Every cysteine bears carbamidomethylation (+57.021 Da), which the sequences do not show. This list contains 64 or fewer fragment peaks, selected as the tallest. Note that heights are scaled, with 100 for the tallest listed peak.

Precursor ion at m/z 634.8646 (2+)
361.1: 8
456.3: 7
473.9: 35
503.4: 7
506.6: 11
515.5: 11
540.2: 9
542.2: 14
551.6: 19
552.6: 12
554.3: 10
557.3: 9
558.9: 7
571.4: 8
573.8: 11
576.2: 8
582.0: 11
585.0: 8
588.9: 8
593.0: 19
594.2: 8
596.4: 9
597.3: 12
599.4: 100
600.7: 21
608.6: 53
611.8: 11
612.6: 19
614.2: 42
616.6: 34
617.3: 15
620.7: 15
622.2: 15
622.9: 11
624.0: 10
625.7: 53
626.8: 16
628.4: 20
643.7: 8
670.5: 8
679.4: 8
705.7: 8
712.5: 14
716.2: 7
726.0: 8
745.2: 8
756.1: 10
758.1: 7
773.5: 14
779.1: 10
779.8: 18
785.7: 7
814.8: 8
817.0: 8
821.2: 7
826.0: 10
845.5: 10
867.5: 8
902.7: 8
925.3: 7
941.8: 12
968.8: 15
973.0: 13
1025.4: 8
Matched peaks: {"y6": 542.2, "y7 +G": 599.4, "y8 +L": 712.5, "b6": 557.3, "b7 +L": 670.5, "b11": 968.8, "b12 +G": 1025.4, "precursor-H2O++": 625.7}
Candidates:
* ASDAVLLGALGGPK: 90%
Mods: none | Elemental formula: C56H97N15O18 | Error: +0.8 ppm | Intensity explained: 23% | Bond coverage: 5 of 13 | Protein: 3-isopropylmalate dehydrogenase (leuB, A0AAC9QY65) | Protein positions: 65-78 | Observed mass: 1267.715 Da

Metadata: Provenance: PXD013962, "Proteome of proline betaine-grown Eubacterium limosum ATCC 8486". Sample source (organism): Eubacterium limosum. The digestion used trypsin. MS/MS acquired on Orbitrap Fusion. Fragment m/z values are accurate only to about 0.5.